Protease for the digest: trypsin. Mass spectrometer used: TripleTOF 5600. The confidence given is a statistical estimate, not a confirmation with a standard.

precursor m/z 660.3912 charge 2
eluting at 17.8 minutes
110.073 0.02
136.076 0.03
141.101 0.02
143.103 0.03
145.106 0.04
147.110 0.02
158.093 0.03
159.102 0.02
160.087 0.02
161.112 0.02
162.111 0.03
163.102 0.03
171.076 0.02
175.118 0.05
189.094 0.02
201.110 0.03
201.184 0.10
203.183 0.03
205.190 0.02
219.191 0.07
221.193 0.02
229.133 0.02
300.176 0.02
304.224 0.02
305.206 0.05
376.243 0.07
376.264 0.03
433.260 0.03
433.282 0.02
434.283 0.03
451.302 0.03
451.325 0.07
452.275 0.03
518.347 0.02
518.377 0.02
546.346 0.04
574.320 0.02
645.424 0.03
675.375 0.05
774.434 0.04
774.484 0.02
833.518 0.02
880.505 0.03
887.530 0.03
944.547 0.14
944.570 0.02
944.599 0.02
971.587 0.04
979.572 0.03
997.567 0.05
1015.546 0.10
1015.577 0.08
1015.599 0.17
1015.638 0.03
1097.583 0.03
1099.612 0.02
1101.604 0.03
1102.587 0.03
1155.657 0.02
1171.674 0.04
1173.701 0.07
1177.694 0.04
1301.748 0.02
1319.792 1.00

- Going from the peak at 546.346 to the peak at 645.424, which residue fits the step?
  The distance between the peaks is 99.078, which fits the residue mass of valine (V), 99.068.

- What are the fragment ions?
  y1-NH3: 158.093
y1: 175.118
y2-NH3: 229.133
b1: 376.243
b3: 546.346
y5: 574.320
b4: 645.424
y6: 675.375
y7: 774.434
b6: 833.518
y8: 887.530
y9: 944.547
precursor: 1319.792

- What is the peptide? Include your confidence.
  (itraq8)-AGIVTSLQAR (prob. 99%)

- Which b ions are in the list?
  b1, b3, b4 and b6.